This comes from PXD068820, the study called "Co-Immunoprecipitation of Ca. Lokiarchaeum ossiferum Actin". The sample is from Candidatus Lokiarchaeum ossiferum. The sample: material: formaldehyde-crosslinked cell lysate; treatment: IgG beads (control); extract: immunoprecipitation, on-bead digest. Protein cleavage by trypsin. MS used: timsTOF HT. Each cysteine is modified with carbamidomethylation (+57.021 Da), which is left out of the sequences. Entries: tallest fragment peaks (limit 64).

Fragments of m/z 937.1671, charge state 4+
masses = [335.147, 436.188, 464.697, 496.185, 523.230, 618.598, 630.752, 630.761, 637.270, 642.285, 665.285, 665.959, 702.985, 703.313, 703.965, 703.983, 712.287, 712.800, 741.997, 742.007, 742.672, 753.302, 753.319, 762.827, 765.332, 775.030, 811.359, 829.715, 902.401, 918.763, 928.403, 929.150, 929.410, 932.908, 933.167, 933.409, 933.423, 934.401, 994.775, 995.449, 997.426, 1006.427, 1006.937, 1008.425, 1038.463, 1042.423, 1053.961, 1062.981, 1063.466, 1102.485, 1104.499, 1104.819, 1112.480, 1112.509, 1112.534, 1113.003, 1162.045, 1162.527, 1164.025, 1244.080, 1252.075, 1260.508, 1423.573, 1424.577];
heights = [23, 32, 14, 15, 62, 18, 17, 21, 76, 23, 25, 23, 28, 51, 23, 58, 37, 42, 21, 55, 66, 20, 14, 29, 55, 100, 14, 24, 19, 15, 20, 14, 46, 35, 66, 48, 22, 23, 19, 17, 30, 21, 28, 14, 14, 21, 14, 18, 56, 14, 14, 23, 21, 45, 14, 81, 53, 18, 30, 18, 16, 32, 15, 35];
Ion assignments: 335.147 is y_2 +CR, 523.230 is y_4 +ST, 637.270 is y_5 +N, 765.332 is y_6 +Q, 928.403 is y_7 +Y, 464.697 is y_7^2, 1042.423 is y_8 +N, 1260.508 is y_9 +W(diox), 630.761 is y_9^2, 1423.573 is y_10 +Y, 712.287 is y_10^2, 811.359 is y_12^2 +VV, 1162.527 is y_20^2, 618.598 is b_17^3, 642.285 is b_18^3 +A, 1006.427 is b_19^2 +S, 1062.981 is b_20^2 +I, 1112.509 is b_21^2 +V, 742.007 is b_21^3, 1162.045 is b_22^2 +V, 775.030 is b_22^3, 902.401 is y_14-H2O^2, 753.302 is b_13-H2O^2, 997.426 is b_19-H2O^2, 1053.961 is b_20-H2O^2, 932.908 is parent-NH3^4, 496.185 is YW(diox)N internal, 933.167 is parent-NH3^4 13C, 933.423 is parent-NH3^4 13C2, 1006.937 is b_19^2 13C, 1113.003 is b_21^2 13C
Match: MYFLTAHHCGM(ox)GTASTAASIVVYW(diox)NYQNSTCR [25%]; M(ox)YFLTAHHCGMGTASTAASIVVYW(diox)NYQNSTCR [5%]
Neutral mass: 3744.639 Da